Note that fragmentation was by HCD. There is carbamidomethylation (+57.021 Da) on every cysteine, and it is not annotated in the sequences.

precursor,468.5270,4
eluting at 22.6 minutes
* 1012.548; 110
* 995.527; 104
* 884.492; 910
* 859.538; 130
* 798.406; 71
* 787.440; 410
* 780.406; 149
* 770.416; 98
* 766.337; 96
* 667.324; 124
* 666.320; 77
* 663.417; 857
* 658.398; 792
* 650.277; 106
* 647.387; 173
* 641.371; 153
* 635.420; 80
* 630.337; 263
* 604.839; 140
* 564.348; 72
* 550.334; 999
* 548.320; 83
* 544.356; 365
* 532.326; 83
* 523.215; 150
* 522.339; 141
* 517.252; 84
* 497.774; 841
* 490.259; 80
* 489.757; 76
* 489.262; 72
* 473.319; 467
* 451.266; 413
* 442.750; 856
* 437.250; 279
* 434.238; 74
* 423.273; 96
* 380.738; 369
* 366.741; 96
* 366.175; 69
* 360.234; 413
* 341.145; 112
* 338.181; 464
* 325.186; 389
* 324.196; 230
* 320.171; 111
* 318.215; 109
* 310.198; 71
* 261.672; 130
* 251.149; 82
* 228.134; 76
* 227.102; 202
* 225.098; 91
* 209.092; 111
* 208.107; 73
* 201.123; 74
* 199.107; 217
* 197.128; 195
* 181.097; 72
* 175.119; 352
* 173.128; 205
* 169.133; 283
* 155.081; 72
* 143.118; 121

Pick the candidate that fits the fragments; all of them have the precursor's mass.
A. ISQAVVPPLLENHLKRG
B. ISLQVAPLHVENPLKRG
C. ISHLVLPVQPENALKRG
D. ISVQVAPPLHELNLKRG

Pick C, ISHLVLPVQPENALKRG. How many b and y ions match? 3 for A, 3 for B, 16 for C and 3 for D.

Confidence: 99%
Marked peaks:
550.334 → b5
884.492 → y8
663.417 → b6
442.750 → y8^2
497.774 → y9-H2O^2
658.398 → y6
473.319 → y4
338.181 → b3
451.266 → b4
360.234 → y3
787.440 → y7
325.186 → int PVQ
380.738 → b7^2
544.356 → y5
169.133 → int PV-CO
437.250 → int SHLV
199.107 → int PE-CO
173.128 → a2
227.102 → int PE
197.128 → int PV
641.371 → y6-NH3
522.339 → a5
604.839 → y11^2
859.538 → b8
341.145 → int PEN
320.171 → b3-H2O
209.092 → int PE-H2O
1012.548 → y9
995.527 → y9-NH3
770.416 → y7-NH3
423.273 → a4
225.098 → int SH
532.326 → b5-H2O
251.149 → int HL
635.420 → a6
228.134 → int VQ
434.238 → y8-NH3^2
201.123 → b2